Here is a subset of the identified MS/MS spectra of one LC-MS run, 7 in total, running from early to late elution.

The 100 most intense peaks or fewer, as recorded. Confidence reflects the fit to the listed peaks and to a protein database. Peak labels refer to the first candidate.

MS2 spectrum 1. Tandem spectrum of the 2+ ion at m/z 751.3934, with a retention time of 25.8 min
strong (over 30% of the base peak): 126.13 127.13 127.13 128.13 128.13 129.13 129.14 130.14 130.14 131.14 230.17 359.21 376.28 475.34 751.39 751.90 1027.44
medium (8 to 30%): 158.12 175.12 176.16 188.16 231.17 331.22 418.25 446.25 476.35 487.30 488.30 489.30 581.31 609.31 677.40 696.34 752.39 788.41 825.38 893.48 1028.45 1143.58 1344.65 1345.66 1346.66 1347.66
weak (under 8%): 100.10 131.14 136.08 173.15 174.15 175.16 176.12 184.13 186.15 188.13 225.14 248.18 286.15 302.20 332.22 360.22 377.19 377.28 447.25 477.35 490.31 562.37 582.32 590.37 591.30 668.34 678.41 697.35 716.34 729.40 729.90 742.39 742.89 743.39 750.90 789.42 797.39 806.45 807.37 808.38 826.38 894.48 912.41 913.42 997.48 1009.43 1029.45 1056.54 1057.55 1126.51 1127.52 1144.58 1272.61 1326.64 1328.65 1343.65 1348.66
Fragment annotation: [(230.17, "intact tag"), (129.14, "reporter"), (130.14, "reporter"), (130.14, "reporter"), (475.34, "y2"), (129.13, "reporter"), (126.13, "reporter"), (127.13, "reporter"), (128.13, "reporter"), (127.13, "reporter"), (751.90, "p++ iso1"), (751.39, "p++"), (1027.44, "b7"), (376.28, "y1"), (359.21, "b1"), (131.14, "reporter"), (128.13, "reporter"), (331.22, "a1"), (476.35, "y2 iso1"), (446.25, "b2"), (1028.45, "b7 iso1"), (609.31, "b3"), (825.38, "b5"), (677.40, "y4"), (581.31, "a3"), (1143.58, "y8"), (696.34, "b4"), (893.48, "y6"), (231.17, "intact tag iso1"), (418.25, "a2"), (742.39, "p-H2O++"), (1029.45, "b7 iso2"), (826.38, "b5 iso1"), (377.28, "y1 iso1"), (590.37, "y3"), (1009.43, "b7-H2O"), (797.39, "a5"), (668.34, "a4"), (447.25, "b2 iso1"), (360.22, "b1 iso1"), (1126.51, "b8"), (697.35, "b4 iso1"), (806.45, "y5"), (912.41, "b6"), (332.22, "a1 iso1"), (742.89, "p-H2O++ iso1"), (913.42, "b6 iso1"), (1127.52, "b8 iso1"), (582.32, "a3 iso1"), (894.48, "y6 iso1"), (591.30, "b3-H2O"), (136.08, "Y immonium"), (678.41, "y4 iso1"), (1144.58, "y8 iso1"), (1056.54, "y7"), (131.14, "reporter"), (808.38, "b5-H2O iso1"), (477.35, "y2 iso2"), (807.37, "b5-H2O"), (743.39, "p-H2O++ iso2")]
Peptide matches: {"[+229.1629]-ESYSESDVK[+229.1629]": "99%"}
Molecular formula: C59[13C]8H106N12[15N]2O24; Bonds covered: 8 of 8; From protein: Obscurin (Obscn, A2AAJ9); Location: 8679-8687; Species: Mus musculus

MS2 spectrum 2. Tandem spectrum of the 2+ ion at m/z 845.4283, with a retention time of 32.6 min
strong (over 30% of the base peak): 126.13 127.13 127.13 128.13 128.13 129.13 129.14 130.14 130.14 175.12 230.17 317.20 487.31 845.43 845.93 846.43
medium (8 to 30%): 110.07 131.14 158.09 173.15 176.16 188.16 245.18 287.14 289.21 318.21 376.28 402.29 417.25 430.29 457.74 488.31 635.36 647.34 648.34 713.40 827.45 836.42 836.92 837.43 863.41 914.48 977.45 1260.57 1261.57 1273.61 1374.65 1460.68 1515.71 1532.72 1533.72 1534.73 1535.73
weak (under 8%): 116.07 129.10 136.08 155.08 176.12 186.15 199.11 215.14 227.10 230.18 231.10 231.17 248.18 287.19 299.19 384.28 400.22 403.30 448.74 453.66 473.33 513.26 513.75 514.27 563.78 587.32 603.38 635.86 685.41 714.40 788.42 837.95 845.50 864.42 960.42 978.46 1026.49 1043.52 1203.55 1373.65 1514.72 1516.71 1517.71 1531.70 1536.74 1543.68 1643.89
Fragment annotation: [(230.17, "intact tag"), (845.93, "p++ iso1"), (845.43, "p++"), (317.20, "b1"), (128.13, "reporter"), (129.13, "reporter"), (175.12, "y1"), (129.14, "reporter"), (130.14, "reporter"), (128.13, "reporter"), (130.14, "reporter"), (127.13, "reporter"), (846.43, "p++ iso2"), (126.13, "reporter"), (487.31, "b3"), (127.13, "reporter"), (289.21, "a1"), (430.29, "b2"), (131.14, "reporter"), (647.34, "y5"), (402.29, "a2"), (713.40, "b5"), (417.25, "y3"), (977.45, "y8"), (827.45, "b6"), (837.43, "p-H2O++ iso2"), (1260.57, "y11"), (158.09, "y1-NH3"), (1273.61, "b10"), (1261.57, "y11 iso1"), (648.34, "y5 iso1"), (488.31, "b3 iso1"), (836.42, "p-H2O++"), (836.92, "p-H2O++ iso1"), (914.48, "b7"), (287.14, "y2-NH3"), (863.41, "y7"), (318.21, "b1 iso1"), (400.22, "y3-NH3"), (1043.52, "b8"), (1203.55, "y10"), (685.41, "a5"), (1373.65, "y12"), (978.46, "y8 iso1"), (176.12, "y1 iso1"), (231.10, "int(ET)"), (199.11, "int(PE-CO)"), (864.42, "y7 iso1"), (231.17, "intact tag iso1"), (227.10, "int(PE)"), (155.08, "int(GP)"), (960.42, "y8-NH3"), (1026.49, "b8-NH3"), (714.40, "b5 iso1"), (403.30, "a2 iso1")]
Peptide matches: {"[+229.1629]-SLGPENSETELER": "99%"}
Molecular formula: C67[13C]4H117N18[15N]O28; Bonds covered: 9 of 12; From protein: Shootin-1 (Shtn1, Q8K2Q9); Location: 467-479; Species: Mus musculus

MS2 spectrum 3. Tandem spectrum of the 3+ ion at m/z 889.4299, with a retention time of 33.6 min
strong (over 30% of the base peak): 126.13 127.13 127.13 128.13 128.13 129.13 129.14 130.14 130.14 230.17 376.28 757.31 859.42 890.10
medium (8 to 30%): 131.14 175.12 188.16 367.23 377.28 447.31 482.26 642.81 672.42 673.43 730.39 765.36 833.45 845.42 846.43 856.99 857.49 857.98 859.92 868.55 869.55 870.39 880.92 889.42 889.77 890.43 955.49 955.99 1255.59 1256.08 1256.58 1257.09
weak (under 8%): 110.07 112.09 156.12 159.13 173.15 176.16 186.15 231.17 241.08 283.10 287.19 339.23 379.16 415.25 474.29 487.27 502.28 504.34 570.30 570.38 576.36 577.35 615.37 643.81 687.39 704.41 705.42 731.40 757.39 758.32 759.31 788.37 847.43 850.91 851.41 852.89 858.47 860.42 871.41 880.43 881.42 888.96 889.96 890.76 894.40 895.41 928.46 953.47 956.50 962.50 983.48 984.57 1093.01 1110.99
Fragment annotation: [(230.17, "intact tag"), (128.13, "reporter"), (130.14, "reporter"), (129.13, "reporter"), (127.13, "reporter"), (130.14, "reporter"), (128.13, "reporter"), (129.14, "reporter"), (126.13, "reporter"), (127.13, "reporter"), (376.28, "y1"), (757.31, "b4"), (131.14, "reporter"), (482.26, "b2"), (955.99, "y13++ iso1"), (955.49, "y13++"), (367.23, "b1"), (377.28, "y1 iso1"), (870.39, "b5"), (110.07, "H immonium"), (956.50, "y13++ iso2"), (983.48, "b6"), (758.32, "b4 iso1"), (339.23, "a1"), (570.30, "b7++"), (231.17, "intact tag iso1"), (759.31, "b4 iso2"), (379.16, "b4++"), (1093.01, "y15++"), (112.09, "R-NH3 immonium")]
Peptide matches: {"[+229.1629]-HDC[+57.0215]DLLREQYEEEQESK[+229.1629]": "95%"}
Molecular formula: C106[13C]8H178N28[15N]2O41S; Bonds covered: 7 of 16; From protein: Myosin-2 (Myh2, G3UW82); Location: 1345-1361; Species: Mus musculus

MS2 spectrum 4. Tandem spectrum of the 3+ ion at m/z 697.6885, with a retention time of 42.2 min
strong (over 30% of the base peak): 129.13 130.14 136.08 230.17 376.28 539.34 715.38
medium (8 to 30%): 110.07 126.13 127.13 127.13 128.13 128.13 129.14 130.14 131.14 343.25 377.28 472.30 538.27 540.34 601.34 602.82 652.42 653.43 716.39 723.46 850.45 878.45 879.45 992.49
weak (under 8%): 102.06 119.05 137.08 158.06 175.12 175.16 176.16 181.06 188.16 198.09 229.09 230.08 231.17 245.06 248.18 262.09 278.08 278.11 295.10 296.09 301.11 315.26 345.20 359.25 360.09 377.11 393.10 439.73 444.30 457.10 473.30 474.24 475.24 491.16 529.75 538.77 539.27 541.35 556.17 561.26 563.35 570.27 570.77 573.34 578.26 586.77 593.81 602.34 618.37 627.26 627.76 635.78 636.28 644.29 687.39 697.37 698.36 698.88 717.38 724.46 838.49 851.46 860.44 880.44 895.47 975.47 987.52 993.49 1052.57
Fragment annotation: [(539.34, "y2"), (376.28, "y1"), (230.17, "intact tag"), (715.38, "b4"), (136.08, "Y immonium"), (129.13, "reporter"), (130.14, "reporter"), (128.13, "reporter"), (128.13, "reporter"), (129.14, "reporter"), (130.14, "reporter"), (540.34, "y2 iso1"), (652.42, "y3"), (472.30, "b2"), (878.45, "b5"), (601.34, "b3"), (716.39, "b4 iso1"), (343.25, "b1"), (131.14, "reporter"), (723.46, "y4"), (850.45, "a5"), (879.45, "b5 iso1"), (127.13, "reporter"), (127.13, "reporter"), (126.13, "reporter"), (377.28, "y1 iso1"), (992.49, "b6"), (653.43, "y3 iso1"), (262.09, "int(NM[+15.9949])"), (687.39, "a4"), (724.46, "y4 iso1"), (315.26, "a1"), (377.11, "int(M[+15.9949]ND)"), (602.34, "b3 iso1"), (993.49, "b6 iso1"), (473.30, "b2 iso1"), (230.08, "int(ND)"), (573.34, "a3"), (851.46, "a5 iso1"), (541.35, "y2 iso2"), (278.11, "int(NY)"), (717.38, "b4 iso2"), (444.30, "a2"), (137.08, "Y immonium iso1"), (231.17, "intact tag iso1"), (838.49, "y5"), (301.11, "int(NDA)"), (491.16, "int(NM[+15.9949]ND)"), (860.44, "b5-H2O"), (102.06, "E immonium"), (975.47, "b6-NH3"), (359.25, "y1-NH3")]
Peptide matches: {"[+229.1629]-LEENYNM[+15.9949]NDALYK[+229.1629]": "99%"}
Molecular formula: C86[13C]8H145N19[15N]2O30S; Bonds covered: 11 of 12

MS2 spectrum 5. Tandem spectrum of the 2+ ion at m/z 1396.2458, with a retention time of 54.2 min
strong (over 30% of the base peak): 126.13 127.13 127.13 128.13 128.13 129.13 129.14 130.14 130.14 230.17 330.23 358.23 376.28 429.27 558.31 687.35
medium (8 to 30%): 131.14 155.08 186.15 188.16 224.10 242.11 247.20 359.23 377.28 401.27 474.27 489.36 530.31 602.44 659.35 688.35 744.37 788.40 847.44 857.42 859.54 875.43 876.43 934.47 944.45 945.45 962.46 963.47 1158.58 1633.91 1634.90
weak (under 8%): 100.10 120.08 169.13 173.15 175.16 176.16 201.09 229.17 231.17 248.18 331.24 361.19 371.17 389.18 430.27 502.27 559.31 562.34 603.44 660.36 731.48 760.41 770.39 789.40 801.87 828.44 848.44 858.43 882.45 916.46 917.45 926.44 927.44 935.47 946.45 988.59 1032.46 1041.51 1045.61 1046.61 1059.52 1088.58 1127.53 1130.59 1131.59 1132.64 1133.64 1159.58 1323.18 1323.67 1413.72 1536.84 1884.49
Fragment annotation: [(230.17, "intact tag"), (376.28, "y1"), (358.23, "b1"), (128.13, "reporter"), (129.13, "reporter"), (128.13, "reporter"), (558.31, "b3"), (130.14, "reporter"), (126.13, "reporter"), (127.13, "reporter"), (687.35, "b4"), (130.14, "reporter"), (127.13, "reporter"), (129.14, "reporter"), (429.27, "b2"), (330.23, "a1"), (489.36, "y2"), (944.45, "b7-H2O"), (788.40, "b5"), (962.46, "b7"), (875.43, "b6"), (131.14, "reporter"), (857.42, "b6-H2O"), (688.35, "b4 iso1"), (1158.58, "b9"), (602.44, "y3"), (659.35, "a4"), (401.27, "a2"), (876.43, "b6 iso1"), (530.31, "a3"), (242.11, "int(PGS)"), (1633.91, "y13"), (224.10, "int(PGS-H2O)"), (963.47, "b7 iso1"), (1634.90, "y13 iso1"), (155.08, "int(PG)"), (934.47, "a7"), (377.28, "y1 iso1"), (847.44, "a6"), (359.23, "b1 iso1"), (945.45, "b7-H2O iso1"), (859.54, "y5"), (1159.58, "b9 iso1"), (1132.64, "y8"), (1045.61, "y7"), (731.48, "y4"), (559.31, "b3 iso1"), (789.40, "b5 iso1"), (120.08, "F immonium"), (760.41, "a5"), (331.24, "a1 iso1"), (389.18, "int(PGSF)"), (1131.59, "a9 iso1"), (231.17, "intact tag iso1"), (1041.51, "b8-H2O"), (603.44, "y3 iso1"), (770.39, "b5-H2O"), (1059.52, "b8"), (1130.59, "a9"), (430.27, "b2 iso1"), (1133.64, "y8 iso1"), (858.43, "b6-H2O iso1"), (946.45, "b7-H2O iso2"), (1046.61, "y7 iso1"), (935.47, "a7 iso1"), (660.36, "a4 iso1"), (502.27, "int(PGSFL)"), (848.44, "a6 iso1"), (201.09, "int(AE)"), (988.59, "y6"), (1536.84, "y12")]
Peptide matches: {"[+229.1629]-QAEETSSPVPGSFLSGEQELIK[+229.1629]": "99%"}
Molecular formula: C117[13C]8H201N27[15N]2O42; Bonds covered: 18 of 21; From protein: Cardiomyopathy-associated protein 5 (Cmya5, Q70KF4); Location: 1654-1675; Species: Mus musculus

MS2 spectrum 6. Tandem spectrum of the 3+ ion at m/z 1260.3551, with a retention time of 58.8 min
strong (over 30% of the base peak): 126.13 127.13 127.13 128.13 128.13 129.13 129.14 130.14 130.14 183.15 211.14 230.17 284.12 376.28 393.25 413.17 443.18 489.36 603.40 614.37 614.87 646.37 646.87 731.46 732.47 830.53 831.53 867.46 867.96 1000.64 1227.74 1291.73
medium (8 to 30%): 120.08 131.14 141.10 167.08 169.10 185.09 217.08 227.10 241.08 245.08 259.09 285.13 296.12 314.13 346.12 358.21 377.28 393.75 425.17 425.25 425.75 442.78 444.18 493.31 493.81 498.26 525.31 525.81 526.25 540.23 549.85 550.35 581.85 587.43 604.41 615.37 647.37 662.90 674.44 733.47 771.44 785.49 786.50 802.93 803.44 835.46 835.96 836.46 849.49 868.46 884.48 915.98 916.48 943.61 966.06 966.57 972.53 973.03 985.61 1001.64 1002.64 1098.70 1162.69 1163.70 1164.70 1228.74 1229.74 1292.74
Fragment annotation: [(731.46, "y5"), (376.28, "y1"), (830.53, "y6"), (230.17, "intact tag"), (284.12, "int(PAD)"), (1000.64, "y8"), (646.37, "b7++"), (129.13, "reporter"), (183.15, "int(PL-CO)"), (129.14, "reporter"), (732.47, "y5 iso1"), (128.13, "reporter"), (130.14, "reporter"), (211.14, "int(PL)"), (128.13, "reporter"), (646.87, "b7++ iso1"), (603.40, "y3"), (130.14, "reporter"), (1227.74, "b7-CH4SO"), (443.18, "int(EPSE)"), (867.96, "b11++ iso1"), (831.53, "y6 iso1"), (489.36, "y2"), (127.13, "reporter"), (867.46, "b11++"), (126.13, "reporter"), (127.13, "reporter"), (413.17, "int(PADE)"), (1291.73, "b7"), (785.49, "b3-CH4SO"), (1001.64, "y8 iso1"), (425.25, "b3++"), (525.31, "b5++"), (674.44, "y4"), (1228.74, "b7-CH4SO iso1"), (1163.70, "y9"), (587.43, "b1"), (296.12, "int(EPS-H2O)"), (131.14, "reporter"), (916.48, "b12++ iso1"), (1292.74, "b7 iso1"), (868.46, "b11++ iso2"), (647.37, "b7++ iso2"), (1164.70, "y9 iso1"), (377.28, "y1 iso1"), (581.85, "b6++"), (169.10, "int(PA)"), (802.93, "b10++"), (185.09, "int(PS)"), (526.25, "int(PADEL)"), (915.98, "b12++"), (849.49, "b3"), (803.44, "b10++ iso1"), (346.12, "int(SEE)"), (245.08, "int(DE)"), (120.08, "F immonium"), (943.61, "y7"), (525.81, "b5++ iso1"), (540.23, "int(PSEEP)"), (217.08, "int(SE)"), (1098.70, "b6-CH4SO"), (972.53, "b13++"), (314.13, "int(EPS)"), (786.50, "b3-CH4SO iso1"), (733.47, "y5 iso2"), (985.61, "b5-CH4SO"), (285.13, "int(PAD) iso1"), (141.10, "int(PA-CO)"), (425.75, "b3++ iso1"), (358.21, "int(PLF)"), (259.09, "int(EE)"), (604.41, "y3 iso1"), (1002.64, "y8 iso2"), (1162.69, "b6"), (444.18, "int(EPSE) iso1"), (241.08, "int(EE-H2O)"), (227.10, "int(EP)"), (167.08, "int(PS-H2O)"), (1229.74, "b7-CH4SO iso2"), (973.03, "b13++ iso1")]
Peptide matches: {"[+229.1629]-K[+229.1629]M[+15.9949]DVTIEPSEEPLFPADELYGIVGANLK[+229.1629]": "99%"}
Molecular formula: C163[13C]12H279N34[15N]3O52S; Bonds covered: 18 of 27; From protein: Methylcrotonoyl-CoA carboxylase beta chain, mitochondrial (Mccc2, Q3ULD5); Location: 299-326; Species: Mus musculus

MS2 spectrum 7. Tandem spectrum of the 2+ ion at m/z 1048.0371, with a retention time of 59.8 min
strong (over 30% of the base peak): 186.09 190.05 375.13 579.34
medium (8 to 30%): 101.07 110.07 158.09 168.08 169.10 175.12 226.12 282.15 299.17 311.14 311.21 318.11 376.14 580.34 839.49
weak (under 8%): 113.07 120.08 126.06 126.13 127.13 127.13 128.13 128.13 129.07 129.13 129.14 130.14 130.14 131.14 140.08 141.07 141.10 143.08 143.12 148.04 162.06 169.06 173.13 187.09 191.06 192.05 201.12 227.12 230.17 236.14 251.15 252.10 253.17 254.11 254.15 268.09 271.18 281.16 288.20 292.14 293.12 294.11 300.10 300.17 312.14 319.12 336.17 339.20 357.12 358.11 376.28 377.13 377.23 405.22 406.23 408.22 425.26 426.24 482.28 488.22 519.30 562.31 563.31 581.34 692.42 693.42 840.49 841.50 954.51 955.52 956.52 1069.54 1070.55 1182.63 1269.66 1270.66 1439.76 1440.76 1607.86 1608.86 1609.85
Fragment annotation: [(375.13, "b3"), (186.09, "int(QG)"), (190.05, "b1"), (579.34, "y5"), (311.14, "b3-CH4SO"), (376.14, "b3 iso1"), (318.11, "b2"), (226.12, "int(PAG)"), (580.34, "y5 iso1"), (299.17, "int(QGL)"), (839.49, "y7"), (175.12, "y1"), (110.07, "H immonium"), (158.09, "y1-NH3"), (169.10, "int(PA)"), (101.07, "Q immonium"), (954.51, "y8"), (292.14, "int(PGH)"), (840.49, "y7 iso1"), (141.10, "int(PA-CO)"), (271.18, "y2-NH3"), (562.31, "y5-NH3"), (358.11, "b3-NH3"), (357.12, "b3-H2O"), (162.06, "a1"), (187.09, "int(QG) iso1"), (254.11, "b2-CH4SO"), (405.22, "int(IPGH)"), (955.52, "y8 iso1"), (312.14, "b3-CH4SO iso1"), (191.06, "b1 iso1"), (1608.86, "y15 iso1"), (1269.66, "y11"), (339.20, "int(GLPA)"), (1270.66, "y11 iso1"), (128.13, "reporter"), (1069.54, "y9"), (488.22, "b4"), (692.42, "y6"), (1607.86, "y15"), (1070.55, "y9 iso1"), (129.13, "reporter"), (130.14, "reporter"), (288.20, "y2"), (129.14, "reporter"), (120.08, "F immonium"), (129.07, "int(AG)"), (426.24, "int(PAGLS)"), (300.17, "int(QGL) iso1"), (251.15, "int(HL)"), (130.14, "reporter"), (581.34, "y5 iso2"), (126.13, "reporter"), (563.31, "y5-NH3 iso1"), (319.12, "b2 iso1"), (482.28, "y4"), (300.10, "b2-H2O"), (1440.76, "y13 iso1"), (1609.85, "y15 iso2"), (227.12, "int(PAG) iso1"), (127.13, "reporter"), (128.13, "reporter"), (127.13, "reporter"), (1182.63, "y10"), (956.52, "y8 iso2"), (1439.76, "y13"), (131.14, "reporter"), (693.42, "y6 iso1"), (841.50, "y7 iso2"), (173.13, "int(LS-CO)"), (425.26, "y3"), (406.23, "int(IPGH) iso1"), (201.12, "int(LS)")]
Peptide matches: {"[+42.0106]-M[+15.9949]QGLPAGLSLDDFIPGHLR": "99%"}
Molecular formula: C93H147N25O28S; Bonds covered: 16 of 18; From protein: Vinexin (Sorbs3, Q9R1Z8); Location: 54-72; Species: Mus musculus

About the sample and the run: Sampled organism(s): Mus musculus. Sample conditions: strain: C57BL/6 background; material: tibialis anterior muscle; health: mixed: healthy and Duchenne muscular dystrophy models; multiplexed genotypes: wild type, mdx, mdx52 (3 mice each); fraction: IEF fraction 25. The digestion used trypsin. Instrument: Q Exactive; fragmentation: HCD.